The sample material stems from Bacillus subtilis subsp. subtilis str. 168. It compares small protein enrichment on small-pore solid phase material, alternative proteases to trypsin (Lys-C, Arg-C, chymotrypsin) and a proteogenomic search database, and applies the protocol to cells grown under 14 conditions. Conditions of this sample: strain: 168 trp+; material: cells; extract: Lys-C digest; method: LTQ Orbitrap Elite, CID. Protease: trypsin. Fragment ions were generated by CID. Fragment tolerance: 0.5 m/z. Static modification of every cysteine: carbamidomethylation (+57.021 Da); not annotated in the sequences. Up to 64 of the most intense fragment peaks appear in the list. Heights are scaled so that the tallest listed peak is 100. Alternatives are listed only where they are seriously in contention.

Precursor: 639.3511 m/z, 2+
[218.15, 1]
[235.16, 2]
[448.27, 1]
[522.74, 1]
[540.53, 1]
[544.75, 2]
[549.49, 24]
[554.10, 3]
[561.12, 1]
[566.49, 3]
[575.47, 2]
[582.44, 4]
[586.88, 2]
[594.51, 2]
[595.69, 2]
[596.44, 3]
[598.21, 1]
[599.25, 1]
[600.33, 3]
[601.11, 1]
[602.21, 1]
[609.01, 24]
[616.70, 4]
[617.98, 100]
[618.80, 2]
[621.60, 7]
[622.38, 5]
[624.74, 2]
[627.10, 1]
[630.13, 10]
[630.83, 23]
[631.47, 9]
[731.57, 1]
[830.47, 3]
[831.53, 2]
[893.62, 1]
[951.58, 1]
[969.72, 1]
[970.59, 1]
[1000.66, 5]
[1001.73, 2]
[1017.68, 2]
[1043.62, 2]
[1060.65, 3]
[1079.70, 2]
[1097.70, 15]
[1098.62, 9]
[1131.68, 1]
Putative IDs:
1) (carb)-HPGIVERVEAK [0.90]
PTMs: carbamylation on the N-terminus
Molecular formula: C55H92N18O17
Precursor mass error: -0.9 ppm
Matched intensity: 25%
Bonds covered: 5 of 10
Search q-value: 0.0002
Protein: DNA-directed RNA polymerase subunit beta (rpoB, P37870)
Protein positions: 678-688
Taxon: Bacillus subtilis
Neutral mass: 1276.688 Da
Stretches of unproven order: G3-I4, V5-E9
Fragment annotation:
[218.15, 1] (?)
[235.16, 2] (?)
[448.27, 1] (?)
[522.74, 1] (?)
[540.53, 1] (?)
[544.75, 2] (?)
[549.49, 24] (y10++)
[554.10, 3] (?)
[561.12, 1] (?)
[566.49, 3] (b10++)
[575.47, 2] (?)
[582.44, 4] (?)
[586.88, 2] (?)
[594.51, 2] (?)
[595.69, 2] (?)
[596.44, 3] (?)
[598.21, 1] (?)
[599.25, 1] (?)
[600.33, 3] (?)
[601.11, 1] (?)
[602.21, 1] (?)
[609.01, 24] (?)
[616.70, 4] (?)
[617.98, 100] (?)
[618.80, 2] (?)
[621.60, 7] (?)
[622.38, 5] (?)
[624.74, 2] (?)
[627.10, 1] (?)
[630.13, 10] (parent-H2O++)
[630.83, 23] (?)
[631.47, 9] (?)
[731.57, 1] (?)
[830.47, 3] (y7)
[831.53, 2] (y7 13C)
[893.62, 1] (?)
[951.58, 1] (?)
[969.72, 1] (?)
[970.59, 1] (?)
[1000.66, 5] (y9)
[1001.73, 2] (y9 13C)
[1017.68, 2] (?)
[1043.62, 2] (?)
[1060.65, 3] (b9)
[1079.70, 2] (?)
[1097.70, 15] (y10)
[1098.62, 9] (y10 13C)
[1131.68, 1] (?)